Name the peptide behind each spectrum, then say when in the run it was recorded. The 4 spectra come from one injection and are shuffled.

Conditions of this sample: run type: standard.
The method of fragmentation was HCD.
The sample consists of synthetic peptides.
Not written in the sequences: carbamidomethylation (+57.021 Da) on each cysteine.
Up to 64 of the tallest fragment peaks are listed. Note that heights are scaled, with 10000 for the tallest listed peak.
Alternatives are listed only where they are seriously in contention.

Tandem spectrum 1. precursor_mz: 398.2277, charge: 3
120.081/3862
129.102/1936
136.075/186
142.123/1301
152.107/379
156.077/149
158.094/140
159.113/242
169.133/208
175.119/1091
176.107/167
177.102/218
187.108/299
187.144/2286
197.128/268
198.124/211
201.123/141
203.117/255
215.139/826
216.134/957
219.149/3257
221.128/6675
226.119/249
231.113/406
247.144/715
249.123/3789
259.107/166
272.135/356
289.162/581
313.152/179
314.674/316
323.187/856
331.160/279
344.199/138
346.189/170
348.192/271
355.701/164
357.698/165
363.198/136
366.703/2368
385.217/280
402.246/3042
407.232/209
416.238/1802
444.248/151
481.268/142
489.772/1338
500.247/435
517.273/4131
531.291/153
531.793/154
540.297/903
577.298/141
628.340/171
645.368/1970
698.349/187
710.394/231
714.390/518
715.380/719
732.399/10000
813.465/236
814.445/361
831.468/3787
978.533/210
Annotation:
immonium F: 120.081
y1-NH3: 158.094
int(VS-CO): 159.113
y1: 175.119
int(VS): 187.108
a2: 187.144
b2-H2O: 197.128
int(SK-H2O): 198.124
b2: 215.139
int(SK): 216.134
int(FV-CO): 219.149
int(TF-CO): 221.128
int(TF-H2O): 231.113
int(FV): 247.144
int(TF): 249.123
y2-NH3: 272.135
y2: 289.162
int(SKD-H2O): 313.152
y5-NH3(2+): 314.674
y5(2+): 323.187
int(SKD): 331.160
b3-H2O: 344.199
int(TFV): 348.192
y6-H2O(2+): 357.698
y6(2+): 366.703
y3-NH3: 385.217
y3: 402.246
y7-H2O(2+): 407.232
y7(2+): 416.238
b8-NH3(2+): 444.248
y8(2+): 489.772
y4-NH3: 500.247
y4: 517.273
y9-H2O(2+): 531.291
y9-H2O(2+)+i: 531.793
y9(2+): 540.297
y5-NH3: 628.340
y5: 645.368
y6-H2O: 714.390
y6-NH3: 715.380
y6: 732.399
y7-H2O: 813.465
y7-NH3: 814.445
y7: 831.468
y8: 978.533
Suggested sequence: ITFVSKDINR, 0.99
RT (min): 26.2

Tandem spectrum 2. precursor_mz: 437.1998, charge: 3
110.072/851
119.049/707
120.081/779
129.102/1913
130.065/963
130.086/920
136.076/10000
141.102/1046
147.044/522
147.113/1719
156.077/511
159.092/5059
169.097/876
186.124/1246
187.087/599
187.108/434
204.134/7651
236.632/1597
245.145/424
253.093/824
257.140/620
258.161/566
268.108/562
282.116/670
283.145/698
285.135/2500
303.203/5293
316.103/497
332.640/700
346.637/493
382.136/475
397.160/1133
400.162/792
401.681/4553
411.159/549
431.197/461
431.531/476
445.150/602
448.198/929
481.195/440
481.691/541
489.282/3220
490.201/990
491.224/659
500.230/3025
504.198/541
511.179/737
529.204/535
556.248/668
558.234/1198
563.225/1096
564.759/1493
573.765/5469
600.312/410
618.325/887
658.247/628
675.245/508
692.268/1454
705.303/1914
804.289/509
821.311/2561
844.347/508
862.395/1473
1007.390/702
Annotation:
immonium H: 110.072
immonium F: 120.081
y1-H2O: 129.102
y1-NH3: 130.086
immonium Y: 136.076
y1: 147.113
immonium W: 159.092
y2-H2O: 186.124
y2-NH3: 187.108
y2: 204.134
y4-NH3(2+): 236.632
y4(2+): 245.145
int(HD): 253.093
int(FH-CO): 257.140
b4(2+): 282.116
a2: 283.145
int(FH): 285.135
y3: 303.203
b5(2+): 346.637
int(HDE): 382.136
int(FHD): 400.162
b6(2+): 411.159
precursor-H2O(3+): 431.197
precursor-H2O(3+)+i: 431.531
b3: 448.198
y4: 489.282
y8-H2O(2+): 491.224
y8(2+): 500.230
b7(2+): 504.198
int(HDEE): 511.179
int(FHDE): 529.204
b4: 563.225
y9-H2O(2+): 564.759
y9(2+): 573.765
y5-H2O: 600.312
y5: 618.325
b5: 692.268
b6: 821.311
y7: 862.395
b7: 1007.390
Suggested sequence: YFHDEEWVGK, 0.99
RT (min): 27.9

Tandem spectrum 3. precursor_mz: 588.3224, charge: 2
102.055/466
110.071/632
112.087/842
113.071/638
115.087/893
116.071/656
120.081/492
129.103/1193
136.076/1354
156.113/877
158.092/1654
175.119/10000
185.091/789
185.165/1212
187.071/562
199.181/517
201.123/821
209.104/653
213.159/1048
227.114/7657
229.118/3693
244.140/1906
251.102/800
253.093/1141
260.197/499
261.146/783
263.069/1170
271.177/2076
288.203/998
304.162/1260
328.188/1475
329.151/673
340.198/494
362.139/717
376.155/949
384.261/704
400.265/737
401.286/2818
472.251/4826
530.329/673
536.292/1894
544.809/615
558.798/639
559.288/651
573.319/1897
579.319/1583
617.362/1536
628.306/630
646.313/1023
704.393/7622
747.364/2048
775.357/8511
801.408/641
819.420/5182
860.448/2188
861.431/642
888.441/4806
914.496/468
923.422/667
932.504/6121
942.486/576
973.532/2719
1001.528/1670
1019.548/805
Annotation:
immonium E: 102.055
immonium R-NH3: 112.087
y1-NH3: 158.092
y1: 175.119
int(LD-CO): 201.123
b2-NH3: 227.114
int(LD): 229.118
b2: 244.140
y2-NH3: 271.177
y2: 288.203
b3-NH3: 340.198
y3-NH3: 384.261
y3: 401.286
b4: 472.251
y4: 530.329
y9-NH3(2+): 536.292
y9(2+): 544.809
b5: 559.288
precursor-H2O(2+): 579.319
y5: 617.362
b6-H2O: 628.306
b6: 646.313
y6: 704.393
a7: 747.364
b7: 775.357
y7-H2O: 801.408
y7: 819.420
a8: 860.448
b8: 888.441
y8-H2O: 914.496
y8: 932.504
a9: 973.532
b9: 1001.528
Suggested sequence: SRLDSSELLR, 0.99
RT (min): 27.7

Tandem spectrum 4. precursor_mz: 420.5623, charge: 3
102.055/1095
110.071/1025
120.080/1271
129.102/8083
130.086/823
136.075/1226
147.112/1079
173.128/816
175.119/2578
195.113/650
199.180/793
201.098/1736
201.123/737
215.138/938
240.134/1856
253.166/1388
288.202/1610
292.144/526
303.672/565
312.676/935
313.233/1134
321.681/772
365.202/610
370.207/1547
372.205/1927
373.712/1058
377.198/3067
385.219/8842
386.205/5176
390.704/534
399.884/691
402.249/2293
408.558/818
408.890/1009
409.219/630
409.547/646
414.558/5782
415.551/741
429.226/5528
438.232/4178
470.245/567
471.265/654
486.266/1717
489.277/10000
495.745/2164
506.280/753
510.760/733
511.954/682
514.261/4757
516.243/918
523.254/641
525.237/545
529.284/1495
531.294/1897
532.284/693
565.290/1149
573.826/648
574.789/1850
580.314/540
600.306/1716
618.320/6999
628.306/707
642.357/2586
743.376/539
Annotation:
immonium E: 102.055
y1: 175.119
b2-NH3: 253.166
y2: 288.202
b5-H2O(2+): 312.676
b5(2+): 321.681
y6-NH3(2+): 365.202
y6(2+): 373.712
b6-H2O(2+): 377.198
b3: 385.219
b6(2+): 386.205
y3: 402.249
precursor-H2O(3+): 414.558
y7-H2O(2+): 429.226
y7(2+): 438.232
y4-H2O: 471.265
a4: 486.266
y4: 489.277
y8(2+): 495.745
b4: 514.261
y9-NH3(2+): 565.290
y5-H2O: 600.306
y5: 618.320
b5: 642.357
Suggested sequence: LRDEKESNLR, 0.99
RT (min): 15.1